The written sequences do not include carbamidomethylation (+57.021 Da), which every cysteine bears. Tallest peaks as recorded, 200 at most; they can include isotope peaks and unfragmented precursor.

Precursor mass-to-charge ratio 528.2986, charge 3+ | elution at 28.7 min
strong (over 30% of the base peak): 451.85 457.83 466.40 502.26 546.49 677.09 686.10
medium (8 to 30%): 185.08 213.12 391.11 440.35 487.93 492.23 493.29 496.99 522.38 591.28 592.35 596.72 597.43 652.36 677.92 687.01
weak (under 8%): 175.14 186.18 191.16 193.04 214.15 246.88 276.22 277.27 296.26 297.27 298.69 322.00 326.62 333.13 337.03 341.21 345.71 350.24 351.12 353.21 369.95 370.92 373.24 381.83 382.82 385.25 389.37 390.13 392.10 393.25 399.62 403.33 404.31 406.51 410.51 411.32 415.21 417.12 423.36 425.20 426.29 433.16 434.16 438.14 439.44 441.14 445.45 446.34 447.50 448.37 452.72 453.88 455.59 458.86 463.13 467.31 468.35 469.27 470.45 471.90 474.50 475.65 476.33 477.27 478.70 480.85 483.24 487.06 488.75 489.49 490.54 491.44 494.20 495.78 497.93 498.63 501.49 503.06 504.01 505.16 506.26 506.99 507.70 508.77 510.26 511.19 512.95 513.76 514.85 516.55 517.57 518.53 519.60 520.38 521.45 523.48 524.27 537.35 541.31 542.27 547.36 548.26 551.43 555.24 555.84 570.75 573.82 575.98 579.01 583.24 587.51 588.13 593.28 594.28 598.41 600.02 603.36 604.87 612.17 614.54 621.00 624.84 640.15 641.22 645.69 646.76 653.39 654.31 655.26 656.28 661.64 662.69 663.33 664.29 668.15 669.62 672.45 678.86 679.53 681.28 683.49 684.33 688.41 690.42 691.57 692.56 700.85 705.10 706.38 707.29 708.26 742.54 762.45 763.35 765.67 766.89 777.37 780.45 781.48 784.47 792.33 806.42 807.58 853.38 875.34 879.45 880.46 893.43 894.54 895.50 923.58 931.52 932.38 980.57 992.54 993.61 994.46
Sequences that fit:
1. IVPTLQPGSVVTDTR [confident]
Formula: C69H119N19O23 | Precursor error: +0.9 ppm | Intensity explained: 45% | Bond coverage: 7 of 14 | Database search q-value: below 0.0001 | Precursor neutral mass: 1581.874 Da | Residues the ladder does not order: I1-V2, P3-Q6, P7-S9, T14-R15
Peak annotations:
185.08: a2
213.12: b2
276.22: y2
345.71: y6 2+
391.11: y3
392.10: y3 isotope
466.40: y9 2+
487.93: b10-H2O 2+
492.23: y4
493.29: y4 isotope
496.99: b10 2+
506.26: b5-H2O
522.38: precursor-H2O 3+
546.49: b11 2+
591.28: y5
592.35: y5 isotope
596.72: b12 2+
652.36: b6
653.39: b6 isotope
686.10: y13 2+
690.42: y6
931.52: y9
932.38: y9 isotope
992.54: b10
993.61: b10 isotope

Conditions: The biological source of the sample is Eubacterium limosum. The proteins were cleaved with trypsin. Source instrument: Orbitrap Fusion. Expect fragment mass errors of up to 0.5 m/z.